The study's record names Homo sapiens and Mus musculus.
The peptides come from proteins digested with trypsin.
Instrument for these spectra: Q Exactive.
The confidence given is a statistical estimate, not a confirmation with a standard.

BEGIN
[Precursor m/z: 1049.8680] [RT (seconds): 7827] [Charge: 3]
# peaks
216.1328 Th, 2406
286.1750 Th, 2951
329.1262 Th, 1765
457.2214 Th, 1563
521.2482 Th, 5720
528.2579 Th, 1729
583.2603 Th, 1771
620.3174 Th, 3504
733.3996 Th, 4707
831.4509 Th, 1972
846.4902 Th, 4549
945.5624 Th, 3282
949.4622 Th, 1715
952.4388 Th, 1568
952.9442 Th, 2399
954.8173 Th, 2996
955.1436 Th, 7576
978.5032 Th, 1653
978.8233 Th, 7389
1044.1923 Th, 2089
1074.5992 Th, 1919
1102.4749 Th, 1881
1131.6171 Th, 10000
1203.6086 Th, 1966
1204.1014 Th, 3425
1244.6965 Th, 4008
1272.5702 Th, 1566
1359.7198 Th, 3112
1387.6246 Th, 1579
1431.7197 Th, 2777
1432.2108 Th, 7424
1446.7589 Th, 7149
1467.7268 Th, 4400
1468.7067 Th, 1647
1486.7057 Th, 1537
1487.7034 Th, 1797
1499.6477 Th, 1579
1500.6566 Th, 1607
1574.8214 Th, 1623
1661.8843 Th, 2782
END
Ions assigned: {"216.1328": "int(SK)", "286.1750": "b3+", "329.1262": "int(PCQ)", "457.2214": "int(PCQK)", "521.2482": "y5+", "528.2579": "b10-NH3++", "620.3174": "y6+", "733.3996": "y7+", "831.4509": "y16++", "846.4902": "y8+", "945.5624": "y9+", "952.4388": "b18++", "952.9442": "b18++ iso1", "1044.1923": "precursor-NH3+++", "1074.5992": "y10+", "1131.6171": "y11+", "1203.6086": "y23++", "1204.1014": "y23++ iso1", "1244.6965": "y12+", "1359.7198": "y13+", "1387.6246": "b13+", "1431.7197": "y27++", "1432.2108": "y27++ iso1", "1446.7589": "y14+", "1468.7067": "b14-H2O+", "1486.7057": "b14+", "1487.7034": "b14+ iso1", "1661.8843": "y16+"}
Candidate sequences:
1) TIAPCQKAMQDAEVSKSDIGEVILVGGMTR	90%
PTMs: none
Chemical formula: C132H227N37O45S3
Error: +1.5 ppm
Share of listed intensity explained: 72%
Backbone bonds with an ion: 14 of 29